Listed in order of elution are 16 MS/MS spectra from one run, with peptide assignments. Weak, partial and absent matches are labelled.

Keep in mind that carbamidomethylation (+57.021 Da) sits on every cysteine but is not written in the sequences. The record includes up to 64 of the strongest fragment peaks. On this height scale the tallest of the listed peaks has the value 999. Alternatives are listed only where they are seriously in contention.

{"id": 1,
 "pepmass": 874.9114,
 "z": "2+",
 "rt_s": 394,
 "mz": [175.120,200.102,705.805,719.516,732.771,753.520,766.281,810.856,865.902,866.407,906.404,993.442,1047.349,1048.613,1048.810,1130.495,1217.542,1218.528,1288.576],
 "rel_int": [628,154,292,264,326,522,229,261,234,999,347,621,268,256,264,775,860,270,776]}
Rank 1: KGFQASHSTECGGQVR 90%
Calculated mass: 1747.8060 Da
Backbone bonds with an ion: 7 of 15
Annotated peaks:
mz,ion
175.120,y1
906.404,y8
993.442,y9
1130.495,y10
1217.542,y11
1288.576,y12
810.856,y15++
865.902,prec-H2O++
866.407,prec-NH3++
200.102,int. QA

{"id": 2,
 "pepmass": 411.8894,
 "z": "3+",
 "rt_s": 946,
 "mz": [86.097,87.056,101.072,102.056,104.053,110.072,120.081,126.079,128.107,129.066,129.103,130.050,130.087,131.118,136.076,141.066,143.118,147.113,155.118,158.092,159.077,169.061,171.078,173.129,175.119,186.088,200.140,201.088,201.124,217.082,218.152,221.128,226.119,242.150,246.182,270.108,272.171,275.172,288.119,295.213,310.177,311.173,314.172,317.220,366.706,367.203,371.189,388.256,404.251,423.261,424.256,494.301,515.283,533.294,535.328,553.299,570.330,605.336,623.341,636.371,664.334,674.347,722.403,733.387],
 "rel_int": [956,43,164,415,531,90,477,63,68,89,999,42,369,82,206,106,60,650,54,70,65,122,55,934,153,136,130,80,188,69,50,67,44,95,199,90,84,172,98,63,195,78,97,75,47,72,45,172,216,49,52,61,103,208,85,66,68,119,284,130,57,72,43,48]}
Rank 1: AKLQEMESAVK 99%
Calculated mass: 1232.6435 Da
Backbone bonds with an ion: 7 of 10
Annotated peaks:
mz,ion
147.113,y1
246.182,y2
317.220,y3
404.251,y4
533.294,y5
664.334,y6
200.140,b2
570.330,b5
129.103,y1-H2O
130.087,y1-NH3
515.283,y5-H2O
295.213,b3-H2O
424.256,b4-NH3
553.299,b5-NH3
270.108,int. ESA-H2O
288.119,int. ESA
86.097,imm(L/I)
101.072,imm(Q)
102.056,imm(E)
104.053,imm(M)

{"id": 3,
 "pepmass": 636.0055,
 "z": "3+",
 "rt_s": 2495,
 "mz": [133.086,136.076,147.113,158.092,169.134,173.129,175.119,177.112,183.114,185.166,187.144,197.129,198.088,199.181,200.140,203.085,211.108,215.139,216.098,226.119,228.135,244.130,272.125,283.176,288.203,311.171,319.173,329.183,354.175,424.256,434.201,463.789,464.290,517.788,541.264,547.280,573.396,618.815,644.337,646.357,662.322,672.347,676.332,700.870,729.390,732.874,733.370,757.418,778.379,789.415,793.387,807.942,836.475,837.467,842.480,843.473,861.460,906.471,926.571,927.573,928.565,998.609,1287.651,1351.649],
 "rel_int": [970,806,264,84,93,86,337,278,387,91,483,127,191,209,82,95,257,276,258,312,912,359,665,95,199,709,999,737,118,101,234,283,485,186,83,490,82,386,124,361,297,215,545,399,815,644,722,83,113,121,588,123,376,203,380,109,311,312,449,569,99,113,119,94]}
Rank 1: LNTIIDSDKIM[Oxidation]VLDSGR 99%
Calculated mass: 1904.9877 Da
Backbone bonds with an ion: 14 of 16
Annotated peaks:
mz,ion
175.119,y1
319.173,y3
434.201,y4
547.280,y5
646.357,y6
793.387,y7
906.471,y8
517.788,y9++
618.815,y11++
1351.649,y12
676.332,y12++
732.874,y13++
789.415,y14++
228.135,b2
329.183,b3
757.418,b7
158.092,y1-NH3
729.390,y7-CH4SO
842.480,y8-CH4SO
1287.651,y12-CH4SO
700.870,y13-CH4SO++
211.108,b2-NH3
311.171,b3-H2O
424.256,b4-H2O
200.140,a2
733.370,y13++ isotope

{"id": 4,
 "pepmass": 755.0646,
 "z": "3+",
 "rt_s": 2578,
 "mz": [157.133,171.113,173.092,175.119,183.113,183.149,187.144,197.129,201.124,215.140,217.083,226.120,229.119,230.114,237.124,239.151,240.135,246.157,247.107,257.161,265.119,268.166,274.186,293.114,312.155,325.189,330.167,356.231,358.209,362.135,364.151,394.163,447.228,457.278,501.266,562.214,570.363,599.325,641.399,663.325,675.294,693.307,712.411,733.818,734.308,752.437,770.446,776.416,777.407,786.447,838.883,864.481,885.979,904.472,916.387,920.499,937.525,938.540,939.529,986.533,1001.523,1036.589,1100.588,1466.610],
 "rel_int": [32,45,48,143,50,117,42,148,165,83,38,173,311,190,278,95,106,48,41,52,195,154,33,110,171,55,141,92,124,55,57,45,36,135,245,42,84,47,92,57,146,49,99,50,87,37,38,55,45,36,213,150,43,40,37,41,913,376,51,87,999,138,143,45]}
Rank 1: LDTYEALTQKVPQLNQM[Oxidation]VR 99%
Calculated mass: 2262.1678 Da
Backbone bonds with an ion: 11 of 18
Annotated peaks:
mz,ion
175.119,y1
274.186,y2
663.325,y5
776.416,y6
904.472,y7
1001.523,y8
501.266,y8++
1100.588,y9
885.979,y15++
229.119,b2
330.167,b3
693.307,b6
257.161,y2-NH3
599.325,y5-CH4SO
712.411,y6-CH4SO
937.525,y8-CH4SO
1036.589,y9-CH4SO
312.155,b3-H2O
675.294,b6-H2O
201.124,a2
325.189,int. VPQ
356.231,int. QKV
358.209,int. TQK
364.151,int. YEA
394.163,int. TYE
457.278,int. TQKV

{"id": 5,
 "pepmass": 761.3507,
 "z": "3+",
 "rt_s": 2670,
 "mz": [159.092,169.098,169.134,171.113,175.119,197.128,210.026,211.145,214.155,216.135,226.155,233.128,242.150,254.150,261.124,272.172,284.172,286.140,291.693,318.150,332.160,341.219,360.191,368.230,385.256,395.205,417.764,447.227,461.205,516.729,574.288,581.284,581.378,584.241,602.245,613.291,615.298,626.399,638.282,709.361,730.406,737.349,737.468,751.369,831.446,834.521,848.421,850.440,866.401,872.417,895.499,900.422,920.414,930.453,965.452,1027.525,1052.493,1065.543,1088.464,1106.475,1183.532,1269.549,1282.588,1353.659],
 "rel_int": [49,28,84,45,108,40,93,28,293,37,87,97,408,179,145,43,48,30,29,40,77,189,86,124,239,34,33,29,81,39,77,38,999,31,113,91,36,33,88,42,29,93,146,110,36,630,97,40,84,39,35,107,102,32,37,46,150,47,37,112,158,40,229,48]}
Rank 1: YPAYELYLYGEGSYAEEHK 90%
Calculated mass: 2281.0215 Da
Backbone bonds with an ion: 9 of 18
Annotated peaks:
mz,ion
284.172,y2
613.291,y5
920.414,y8
1106.475,y10
1269.549,y11
261.124,b2
332.160,b3
737.349,b6
900.422,b7
395.205,y3-H2O
1088.464,y10-H2O
233.128,a2
709.361,a6
872.417,a7

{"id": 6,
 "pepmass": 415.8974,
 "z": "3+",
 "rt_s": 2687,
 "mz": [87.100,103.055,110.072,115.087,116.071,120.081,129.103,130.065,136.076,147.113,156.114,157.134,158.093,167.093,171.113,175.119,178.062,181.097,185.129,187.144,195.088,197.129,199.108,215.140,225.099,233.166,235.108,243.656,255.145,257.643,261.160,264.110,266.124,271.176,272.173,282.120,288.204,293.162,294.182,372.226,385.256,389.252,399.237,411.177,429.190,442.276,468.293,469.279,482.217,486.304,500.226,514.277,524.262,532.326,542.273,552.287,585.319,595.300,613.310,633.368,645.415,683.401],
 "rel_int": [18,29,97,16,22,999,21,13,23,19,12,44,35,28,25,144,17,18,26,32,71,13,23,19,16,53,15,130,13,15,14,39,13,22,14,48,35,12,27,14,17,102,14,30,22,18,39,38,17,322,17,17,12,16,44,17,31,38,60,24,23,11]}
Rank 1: GHSFLAFPTLR 99%
Calculated mass: 1244.6666 Da
Backbone bonds with an ion: 9 of 10
Annotated peaks:
mz,ion
175.119,y1
288.204,y2
389.252,y3
486.304,y4
243.656,y4++
633.368,y5
195.088,b2
282.120,b3
429.190,b4
542.273,b5
613.310,b6
158.093,y1-NH3
271.176,y2-NH3
372.226,y3-NH3
468.293,y4-H2O
469.279,y4-NH3
264.110,b3-H2O
411.177,b4-H2O
524.262,b5-H2O
595.300,b6-H2O
167.093,a2
514.277,a5
585.319,a6
157.134,int. LA-CO
171.113,int. PT-CO
181.097,int. PT-H2O
185.129,int. LA
187.144,int. TL-CO
197.129,int. TL-H2O
199.108,int. PT
215.140,int. TL
225.099,int. HS
233.166,int. FL-CO
235.108,int. SF
261.160,int. FL
110.072,imm(H)
120.081,imm(F)

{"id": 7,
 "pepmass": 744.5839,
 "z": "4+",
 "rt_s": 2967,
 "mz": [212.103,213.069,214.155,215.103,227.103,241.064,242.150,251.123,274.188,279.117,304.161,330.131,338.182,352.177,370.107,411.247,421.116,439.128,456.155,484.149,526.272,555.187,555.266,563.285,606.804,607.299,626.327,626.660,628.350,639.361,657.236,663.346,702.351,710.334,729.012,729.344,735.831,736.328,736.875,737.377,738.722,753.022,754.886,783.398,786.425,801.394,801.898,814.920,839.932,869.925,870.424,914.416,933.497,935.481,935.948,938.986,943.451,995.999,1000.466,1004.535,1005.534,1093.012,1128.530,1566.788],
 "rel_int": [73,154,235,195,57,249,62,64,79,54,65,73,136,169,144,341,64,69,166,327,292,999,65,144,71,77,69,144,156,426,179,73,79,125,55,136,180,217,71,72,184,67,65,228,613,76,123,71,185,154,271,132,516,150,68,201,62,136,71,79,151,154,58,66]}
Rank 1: DVDSSSEAWEMHEFLSPPLDGRGEER 90%
Calculated mass: 2974.3039 Da
Backbone bonds with an ion: 12 of 25
Annotated peaks:
mz,ion
304.161,y2
352.177,y6++
563.285,y10++
606.804,y11++
663.346,y12++
736.875,y13++
801.394,y14++
869.925,y15++
1093.012,y18++
729.012,y18+++
1128.530,y19++
215.103,b2
330.131,b3
729.344,y18+++ isotope
737.377,y13++ isotope
801.898,y14++ isotope
870.424,y15++ isotope

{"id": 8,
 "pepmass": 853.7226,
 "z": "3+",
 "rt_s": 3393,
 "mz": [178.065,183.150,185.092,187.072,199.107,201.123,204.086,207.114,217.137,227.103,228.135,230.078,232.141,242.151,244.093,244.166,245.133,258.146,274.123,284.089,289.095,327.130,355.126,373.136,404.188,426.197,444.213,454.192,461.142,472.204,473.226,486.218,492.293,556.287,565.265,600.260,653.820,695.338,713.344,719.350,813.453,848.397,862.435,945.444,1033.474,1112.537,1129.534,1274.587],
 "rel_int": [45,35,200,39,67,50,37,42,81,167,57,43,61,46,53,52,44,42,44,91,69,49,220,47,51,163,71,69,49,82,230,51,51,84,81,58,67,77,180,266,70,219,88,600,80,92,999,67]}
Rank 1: EGDAVQLLCQGDGSPSPEYSFFR 90%
Calculated mass: 2558.1384 Da
Backbone bonds with an ion: 10 of 22
Annotated peaks:
mz,ion
556.287,y4
719.350,y5
848.397,y6
945.444,y7
473.226,y7++
1129.534,y9
565.265,y9++
187.072,b2
373.136,b4
472.204,b5
600.260,b6
713.344,b7
284.089,b3-H2O
355.126,b4-H2O
454.192,b5-H2O
695.338,b7-H2O
185.092,int. SP
199.107,int. PE-CO
227.103,int. PE
228.135,int. VQ
230.078,int. GDG
242.151,int. QL
244.093,int. GDA
274.123,int. LC
289.095,int. CQ
461.142,int. CQGD

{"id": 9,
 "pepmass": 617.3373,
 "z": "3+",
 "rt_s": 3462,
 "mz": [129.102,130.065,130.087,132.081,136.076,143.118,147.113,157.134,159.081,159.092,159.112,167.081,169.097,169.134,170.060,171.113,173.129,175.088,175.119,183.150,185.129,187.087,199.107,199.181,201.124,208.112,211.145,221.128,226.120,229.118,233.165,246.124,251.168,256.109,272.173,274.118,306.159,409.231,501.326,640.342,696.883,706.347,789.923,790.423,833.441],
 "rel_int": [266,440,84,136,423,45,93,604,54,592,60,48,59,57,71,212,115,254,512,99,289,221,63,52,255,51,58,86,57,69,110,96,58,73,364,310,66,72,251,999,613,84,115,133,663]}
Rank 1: ALSWLGSVIGYSDGLRR 90%
Calculated mass: 1848.9846 Da
Backbone bonds with an ion: 6 of 16
Annotated peaks:
mz,ion
175.119,y1
501.326,y4
251.168,y4++
640.342,y12++
696.883,y13++
789.923,y14++
833.441,y15++
185.129,b2
157.134,a2
143.118,int. LG-CO
171.113,int. LG
173.129,int. LS-CO
201.124,int. LS
246.124,int. SW-CO
256.109,int. SW-H2O
274.118,int. SW
136.076,imm(Y)
159.092,imm(W)
790.423,y14++ isotope

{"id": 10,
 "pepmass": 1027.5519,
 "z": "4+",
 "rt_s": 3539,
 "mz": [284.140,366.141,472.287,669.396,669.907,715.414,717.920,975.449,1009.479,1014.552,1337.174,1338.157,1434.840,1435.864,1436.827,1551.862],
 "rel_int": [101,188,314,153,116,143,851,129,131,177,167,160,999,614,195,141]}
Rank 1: HKPWLEPTYHGIVTENDNTVLLDPPLIALDKDSPLR 60%
Annotated peaks:
mz,ion
472.287,y4
715.414,y6
1014.552,y9
669.396,y12++
1434.840,y13
717.920,y13++
1009.479,b17++
1337.174,b23++
284.140,int. PW

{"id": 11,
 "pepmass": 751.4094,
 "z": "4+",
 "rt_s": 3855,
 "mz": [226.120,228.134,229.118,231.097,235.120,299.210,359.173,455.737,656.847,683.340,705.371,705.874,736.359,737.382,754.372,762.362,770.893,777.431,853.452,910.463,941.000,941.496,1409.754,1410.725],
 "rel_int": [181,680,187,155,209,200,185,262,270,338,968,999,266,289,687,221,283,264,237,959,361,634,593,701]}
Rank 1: TPQVEQAVGIVGAVIMPHNMYLHSALVK 90%
Calculated mass: 3001.5882 Da
Backbone bonds with an ion: 8 of 27
Annotated peaks:
mz,ion
656.847,y11++
1409.754,y12
705.371,y12++
770.893,y13++
941.000,y17++
683.340,b6
754.372,b7
853.452,b8
910.463,b9
736.359,b7-H2O
226.120,int. PQ
228.134,int. QV
229.118,int. VE
235.120,int. PH
705.874,y12++ isotope
941.496,y17++ isotope

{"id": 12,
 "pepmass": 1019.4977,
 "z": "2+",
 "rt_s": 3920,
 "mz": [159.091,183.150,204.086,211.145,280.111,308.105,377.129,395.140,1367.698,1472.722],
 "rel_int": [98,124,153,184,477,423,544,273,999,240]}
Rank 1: CFSYLPISPTFAGYTWK 60%
Annotated peaks:
mz,ion
1367.698,y12
308.105,b2
395.140,b3
377.129,b3-H2O
280.111,a2
183.150,int. LP-CO
211.145,int. LP
159.091,imm(W)

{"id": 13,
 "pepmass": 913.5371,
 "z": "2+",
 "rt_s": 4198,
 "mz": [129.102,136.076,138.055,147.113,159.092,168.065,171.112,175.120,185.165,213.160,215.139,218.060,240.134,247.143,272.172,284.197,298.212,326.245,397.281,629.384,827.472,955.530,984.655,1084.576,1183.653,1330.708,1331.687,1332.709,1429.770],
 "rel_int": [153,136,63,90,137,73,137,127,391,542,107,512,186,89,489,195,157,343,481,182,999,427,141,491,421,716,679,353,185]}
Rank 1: VLLAVFVEQPTPFLPR 99%
Calculated mass: 1825.0502 Da
Backbone bonds with an ion: 11 of 15
Annotated peaks:
mz,ion
175.120,y1
272.172,y2
629.384,y5
827.472,y7
955.530,y8
1084.576,y9
1183.653,y10
1330.708,y11
1429.770,y12
213.160,b2
326.245,b3
397.281,b4
185.165,a2
171.112,int. AV
247.143,int. VF
284.197,int. LAV
298.212,int. LLA

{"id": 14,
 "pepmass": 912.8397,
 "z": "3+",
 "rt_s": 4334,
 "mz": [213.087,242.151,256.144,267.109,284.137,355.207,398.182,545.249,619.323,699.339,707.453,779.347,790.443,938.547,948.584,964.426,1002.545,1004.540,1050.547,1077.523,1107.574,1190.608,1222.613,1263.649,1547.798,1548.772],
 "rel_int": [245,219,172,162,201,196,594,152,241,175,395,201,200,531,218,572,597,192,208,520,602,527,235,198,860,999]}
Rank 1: LPGLGLGVLQLQPDLDGPYTLQSSVR 90%
Calculated mass: 2735.4858 Da
Backbone bonds with an ion: 7 of 25
Annotated peaks:
mz,ion
790.443,y7
1050.547,y9
1107.574,y10
1222.613,y11
1547.798,y14
707.453,b8
948.584,b10

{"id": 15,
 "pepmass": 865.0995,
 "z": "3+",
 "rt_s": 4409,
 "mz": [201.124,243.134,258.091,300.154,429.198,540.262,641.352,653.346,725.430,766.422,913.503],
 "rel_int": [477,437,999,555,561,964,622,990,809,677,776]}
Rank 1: LEGELVPCPLAEENEFILYAMR 90%
Calculated mass: 2592.2604 Da
Backbone bonds with an ion: 8 of 21
Annotated peaks:
mz,ion
540.262,y4
653.346,y5
766.422,y6
913.503,y7
243.134,b2
300.154,b3
429.198,b4
641.352,b6
258.091,int. PC

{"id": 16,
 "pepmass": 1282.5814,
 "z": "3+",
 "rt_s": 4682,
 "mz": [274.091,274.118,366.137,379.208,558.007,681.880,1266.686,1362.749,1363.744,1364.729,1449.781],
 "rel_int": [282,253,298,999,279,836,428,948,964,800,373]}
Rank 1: SWVEETCESIDTPECPAEFESPPTLLFSLDGFR 60%
Annotated peaks:
mz,ion
379.208,y3
1362.749,y12
681.880,y12++
1449.781,y13
274.118,b2
1363.744,y12 isotope

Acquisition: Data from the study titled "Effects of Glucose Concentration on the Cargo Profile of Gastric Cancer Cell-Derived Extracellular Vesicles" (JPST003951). Material from Mus musculus was analysed. The study asks how glucose availability shapes the cargo of extracellular vesicles released by gastric cancer cells. GAN-KP mouse gastric cancer cells were cultured in normal glucose, high glucose or long-term high glucose (a model of chronic diabetes), and EVs from the conditioned media were profiled by proteomics and transcriptomics. EVs isolated from conditioned media of GAN-KP cells; proteins analysed by LC-MS/MS on a Q Exactive and searched against SwissProt Mus musculus. The sample: strain: GAN-KP gastric cancer cells; material: extracellular vesicles from conditioned medium. Enzyme used for proteolysis: trypsin. What were the spectra measured on? Q Exactive.